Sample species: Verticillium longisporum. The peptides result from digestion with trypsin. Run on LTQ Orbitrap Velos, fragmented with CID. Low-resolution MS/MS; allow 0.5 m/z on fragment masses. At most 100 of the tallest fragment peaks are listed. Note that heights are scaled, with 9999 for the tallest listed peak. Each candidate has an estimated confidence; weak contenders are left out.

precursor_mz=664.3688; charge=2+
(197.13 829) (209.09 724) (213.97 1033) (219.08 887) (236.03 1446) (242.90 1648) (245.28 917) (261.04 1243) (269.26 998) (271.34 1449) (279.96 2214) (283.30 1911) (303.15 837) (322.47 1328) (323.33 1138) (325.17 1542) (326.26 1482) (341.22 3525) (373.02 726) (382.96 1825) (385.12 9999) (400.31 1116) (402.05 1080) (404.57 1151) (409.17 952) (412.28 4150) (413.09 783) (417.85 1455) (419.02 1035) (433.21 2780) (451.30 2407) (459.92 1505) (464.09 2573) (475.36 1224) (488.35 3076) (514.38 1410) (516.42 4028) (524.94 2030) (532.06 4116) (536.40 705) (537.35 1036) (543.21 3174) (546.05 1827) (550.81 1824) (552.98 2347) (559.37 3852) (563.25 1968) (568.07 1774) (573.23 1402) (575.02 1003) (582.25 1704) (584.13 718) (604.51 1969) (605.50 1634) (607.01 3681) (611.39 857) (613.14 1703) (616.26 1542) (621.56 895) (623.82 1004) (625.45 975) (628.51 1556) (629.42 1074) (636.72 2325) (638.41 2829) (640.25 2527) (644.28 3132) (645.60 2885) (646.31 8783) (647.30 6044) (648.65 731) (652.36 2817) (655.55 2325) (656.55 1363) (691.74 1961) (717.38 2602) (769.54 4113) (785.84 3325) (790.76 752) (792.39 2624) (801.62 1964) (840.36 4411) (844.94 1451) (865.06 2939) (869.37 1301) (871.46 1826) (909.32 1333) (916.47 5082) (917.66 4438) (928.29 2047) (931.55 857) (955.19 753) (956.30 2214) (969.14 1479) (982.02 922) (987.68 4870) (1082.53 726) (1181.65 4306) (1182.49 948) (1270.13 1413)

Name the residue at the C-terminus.
The residue is lysine (K).

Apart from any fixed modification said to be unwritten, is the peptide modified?
No, there is none to report.

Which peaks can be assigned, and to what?
y4 488.35, y5 +A 559.37, y8 +MIL 916.47, y9 +A 987.68, y12²⁺ +PGA 607.01, b4 341.22, b5 +A 412.28, b6 +M 543.21, b8 +IL 769.54, b9 +A 840.36, b11 +EL 1082.53, b12 +V 1181.65, b7-H2O 638.41, precursor-H2O²⁺ 655.55, b5 iso1 413.09, b12 iso1 1182.49

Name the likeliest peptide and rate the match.
DPGAAMILAELVK (prob. 99%)